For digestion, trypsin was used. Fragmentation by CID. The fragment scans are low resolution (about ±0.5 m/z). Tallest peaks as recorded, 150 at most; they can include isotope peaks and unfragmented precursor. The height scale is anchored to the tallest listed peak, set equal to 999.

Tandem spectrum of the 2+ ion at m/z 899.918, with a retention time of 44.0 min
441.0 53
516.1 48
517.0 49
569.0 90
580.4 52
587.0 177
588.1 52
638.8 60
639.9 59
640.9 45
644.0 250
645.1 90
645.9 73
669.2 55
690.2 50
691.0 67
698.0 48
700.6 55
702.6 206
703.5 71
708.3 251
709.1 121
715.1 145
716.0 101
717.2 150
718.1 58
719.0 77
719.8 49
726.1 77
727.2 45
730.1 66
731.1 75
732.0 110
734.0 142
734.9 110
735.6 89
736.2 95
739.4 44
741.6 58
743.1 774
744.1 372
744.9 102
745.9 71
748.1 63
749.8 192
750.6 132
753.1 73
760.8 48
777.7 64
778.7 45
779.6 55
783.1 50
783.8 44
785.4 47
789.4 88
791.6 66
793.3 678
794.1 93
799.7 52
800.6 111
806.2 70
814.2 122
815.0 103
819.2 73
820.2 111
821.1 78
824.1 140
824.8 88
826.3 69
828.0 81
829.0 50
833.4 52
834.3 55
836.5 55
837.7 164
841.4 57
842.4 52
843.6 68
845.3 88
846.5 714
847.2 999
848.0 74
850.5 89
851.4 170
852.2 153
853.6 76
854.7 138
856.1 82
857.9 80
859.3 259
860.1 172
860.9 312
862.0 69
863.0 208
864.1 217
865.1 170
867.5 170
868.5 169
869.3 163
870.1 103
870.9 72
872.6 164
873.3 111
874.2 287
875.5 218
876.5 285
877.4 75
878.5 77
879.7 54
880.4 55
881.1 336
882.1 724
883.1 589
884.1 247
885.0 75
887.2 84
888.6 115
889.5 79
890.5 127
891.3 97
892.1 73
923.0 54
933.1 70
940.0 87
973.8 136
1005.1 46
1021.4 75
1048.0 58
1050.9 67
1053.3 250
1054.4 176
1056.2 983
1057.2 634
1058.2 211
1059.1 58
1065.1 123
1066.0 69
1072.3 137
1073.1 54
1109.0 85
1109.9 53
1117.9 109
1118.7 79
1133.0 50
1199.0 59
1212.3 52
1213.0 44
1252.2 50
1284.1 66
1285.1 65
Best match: [-17.0265]-QM[+15.9949]GEAAGVPIEPESQTR 0.90
Modified residues: cyclisation to pyroglutamate on the N-terminus and oxidation on M2
Cleavages seen: 6 of 16
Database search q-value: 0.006
Precursor neutral mass: 1797.821 Da
Residues whose order the peaks leave open: Q1-A5, P9-I10, P12-R17
Peak labels: y6 = 717.2, y7 = 846.5, y9 = 1056.2, b5 = 516.1, b6 = 587.0, b7 = 644.0, b8 = 743.1, b6-H2O = 569.0, b8-NH3 = 726.1, b6 isotope = 588.1, b7 isotope = 645.1, y6 isotope = 718.1, b8-NH3 isotope = 727.2, b8 isotope = 744.1, y9 isotope = 1057.2